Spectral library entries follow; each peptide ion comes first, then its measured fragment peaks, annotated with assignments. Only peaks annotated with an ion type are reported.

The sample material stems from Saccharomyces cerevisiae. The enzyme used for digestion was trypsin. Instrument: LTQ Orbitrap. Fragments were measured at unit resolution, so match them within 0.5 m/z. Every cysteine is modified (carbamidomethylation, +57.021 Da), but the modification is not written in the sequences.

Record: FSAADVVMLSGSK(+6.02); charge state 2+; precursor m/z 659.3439
288.17 133 b3-H2O
474.33 157 b5-H2O
492.38 176 b5
497.38 268 y5
573.36 261 b6-H2O
591.26 359 b6
628.48 988 y6
650.48 922 precursor-H2O^2+
690.35 379 b7
727.51 999 y7
821.39 170 b8
826.60 431 y8
941.61 730 y9
1012.64 357 y10
1083.68 620 y11
P(correct): 99%